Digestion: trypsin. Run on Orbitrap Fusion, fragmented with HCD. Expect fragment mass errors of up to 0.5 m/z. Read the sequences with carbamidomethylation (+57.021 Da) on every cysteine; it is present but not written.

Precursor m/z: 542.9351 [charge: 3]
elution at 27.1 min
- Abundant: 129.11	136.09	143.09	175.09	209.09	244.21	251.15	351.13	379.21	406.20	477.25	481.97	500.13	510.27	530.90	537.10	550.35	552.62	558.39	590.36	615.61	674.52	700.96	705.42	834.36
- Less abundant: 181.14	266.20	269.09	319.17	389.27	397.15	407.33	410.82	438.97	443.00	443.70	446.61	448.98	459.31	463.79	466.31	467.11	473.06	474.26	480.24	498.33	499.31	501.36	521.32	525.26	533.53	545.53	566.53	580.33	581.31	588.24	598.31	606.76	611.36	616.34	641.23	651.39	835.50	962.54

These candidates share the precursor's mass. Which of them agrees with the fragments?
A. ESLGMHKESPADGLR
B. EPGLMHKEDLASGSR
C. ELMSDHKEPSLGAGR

B fits best. How many b and y ions does each candidate match? 5 for A, 14 for B and 2 for C.

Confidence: 99%
Marked peaks: 175.09 is y(1); 209.09 is b(2)-H2O; 319.17 is y(3); 379.21 is b(4)-H2O; 397.15 is b(4) or b(7)^2; 406.20 is y(4); 407.33 is y(4) 13C; 477.25 is y(5); 481.97 is y(9)^2; 510.27 is b(5)-H2O or b(9)-H2O^2; 537.10 is prec-H2O^3; 550.35 is y(10)^2; 590.36 is y(6); 611.36 is b(11)^2; 674.52 is b(13)-H2O^2; 700.96 is y(13)^2; 705.42 is y(7); 834.36 is y(8); 835.50 is y(8) 13C; 962.54 is y(9)